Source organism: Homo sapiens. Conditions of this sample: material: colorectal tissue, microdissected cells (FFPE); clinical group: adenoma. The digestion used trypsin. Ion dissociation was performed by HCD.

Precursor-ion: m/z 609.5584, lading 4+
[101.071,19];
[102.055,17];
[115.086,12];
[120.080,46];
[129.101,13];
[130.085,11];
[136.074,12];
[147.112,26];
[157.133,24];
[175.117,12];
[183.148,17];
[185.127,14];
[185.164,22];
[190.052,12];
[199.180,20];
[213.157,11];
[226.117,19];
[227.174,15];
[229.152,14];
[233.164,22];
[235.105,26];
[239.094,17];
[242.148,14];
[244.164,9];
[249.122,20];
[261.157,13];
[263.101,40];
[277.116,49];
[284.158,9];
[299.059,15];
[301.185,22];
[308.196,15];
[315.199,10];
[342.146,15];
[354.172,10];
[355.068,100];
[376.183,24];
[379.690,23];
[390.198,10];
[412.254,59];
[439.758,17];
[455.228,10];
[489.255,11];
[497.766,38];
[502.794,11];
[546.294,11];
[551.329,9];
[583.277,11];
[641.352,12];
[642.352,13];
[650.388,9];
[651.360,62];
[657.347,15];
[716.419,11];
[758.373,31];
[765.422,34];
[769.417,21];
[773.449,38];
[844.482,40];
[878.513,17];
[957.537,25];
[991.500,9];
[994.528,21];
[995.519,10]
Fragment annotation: 147.112 is y1 +K, 315.199 is y3 +PA, 412.254 is y4 +P, 641.352 is y6 +TQ, 769.417 is y7 +Q, 994.528 is y9 +PQ, 497.766 is y9++, 651.360 is y12++ +PPL, 277.116 is b2 +FE, 390.198 is b3 +L, 129.101 is y1-H2O, 130.085 is y1-NH3, 489.255 is y9-NH3++, 642.352 is y12-H2O++, 249.122 is a2, 308.196 is internal-PPL, 354.172 is internal-PQQ, 583.277 is internal-PQQTQ, 101.071 is immonium Q, 102.055 is immonium E, 120.080 is immonium F
Best match: FELPMGTTEQPPLPQQTQPPAK, high
Modified residues: none | Monoisotopic mass: 2434.2202 Da | Intensity explained: 37% | Backbone bonds with an ion: 9 of 21 | From protein: Cleavage and polyadenylation specificity factor subunit 4 (CPSF4, O95639) | Position in protein: 169-190 | Organism: Homo sapiens | Order not fixed by the main ion series: F1-E2, P4-Q10, P11-L13, P14-Q15, T17-Q18, P20-A21